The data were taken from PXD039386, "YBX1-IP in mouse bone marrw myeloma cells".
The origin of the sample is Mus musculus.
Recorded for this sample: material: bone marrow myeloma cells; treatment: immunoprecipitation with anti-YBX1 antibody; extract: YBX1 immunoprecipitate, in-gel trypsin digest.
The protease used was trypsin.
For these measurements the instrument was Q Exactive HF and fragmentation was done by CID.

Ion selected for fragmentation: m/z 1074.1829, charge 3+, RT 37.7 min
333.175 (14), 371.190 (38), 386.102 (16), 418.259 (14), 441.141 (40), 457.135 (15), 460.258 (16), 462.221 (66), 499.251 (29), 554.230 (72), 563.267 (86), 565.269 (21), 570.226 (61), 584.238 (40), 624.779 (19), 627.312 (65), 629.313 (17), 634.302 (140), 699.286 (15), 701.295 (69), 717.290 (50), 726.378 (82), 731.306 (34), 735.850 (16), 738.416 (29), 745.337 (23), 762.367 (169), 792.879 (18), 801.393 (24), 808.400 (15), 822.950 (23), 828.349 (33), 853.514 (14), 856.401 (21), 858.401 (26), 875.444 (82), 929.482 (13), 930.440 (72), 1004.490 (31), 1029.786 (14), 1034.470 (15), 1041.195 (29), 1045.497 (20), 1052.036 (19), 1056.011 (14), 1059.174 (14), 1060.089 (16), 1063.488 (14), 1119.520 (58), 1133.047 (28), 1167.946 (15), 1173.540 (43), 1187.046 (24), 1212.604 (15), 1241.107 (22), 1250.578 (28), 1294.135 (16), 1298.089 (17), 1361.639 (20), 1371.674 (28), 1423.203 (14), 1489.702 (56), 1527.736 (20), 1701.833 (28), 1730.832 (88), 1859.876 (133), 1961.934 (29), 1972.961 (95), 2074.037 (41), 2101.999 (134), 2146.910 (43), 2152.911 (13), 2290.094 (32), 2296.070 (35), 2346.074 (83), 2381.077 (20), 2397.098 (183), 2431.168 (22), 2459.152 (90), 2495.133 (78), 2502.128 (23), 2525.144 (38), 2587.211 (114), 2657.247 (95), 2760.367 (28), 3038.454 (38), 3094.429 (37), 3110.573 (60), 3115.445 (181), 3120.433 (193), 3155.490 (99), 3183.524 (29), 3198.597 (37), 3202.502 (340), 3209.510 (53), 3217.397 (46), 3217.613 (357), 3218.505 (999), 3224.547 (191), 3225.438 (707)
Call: [Carbamidomethyl]-ALEQQVEEM[Oxidation]KTQLEELEDELQATEDAK
Certainty: medium, 65%
Other possibilities: ALE[Carbamidomethyl]QQVEEM[Oxidation]KTQLEELEDELQATEDAK (very low, 10%)
Positional isomers that this scan does not fully resolve.
Neutral mass: 3219.527 Da
Peak labels under the best match: y3 +DAK at 333.18 | y4 +E at 462.22 | y5 +T at 563.27 | y6 +A at 634.30 | y7 +Q at 762.37 | y8 +L at 875.44 | y9 +E at 1004.49 | y10 +D at 1119.52 | y11^2+ +E at 624.78 | y12 +L at 1361.64 | y17 at 1961.93 | y18^2+ +K at 1045.50 | y21 +EEM[Oxidation] at 2495.13 | b3 +[Carbamidomethyl]-ALE at 371.19 | b4 +Q at 499.25 | b5 +Q at 627.31 | b6 +V at 726.38 | b13^2+ at 801.39 | b14 +E at 1730.83 | b15 +E at 1859.88 | b15^2+ at 930.44 | b16 +L at 1972.96 | b17 +E at 2102.00 | b19 +DE at 2346.07 | b19^2+ at 1173.54 | b20 +L at 2459.15 | b21 +Q at 2587.21 | y7-17 at 745.34 | y15-17^2+ at 858.40 | b12-18^2+ at 735.85 | b13-17^2+ at 792.88 | a20 at 2431.17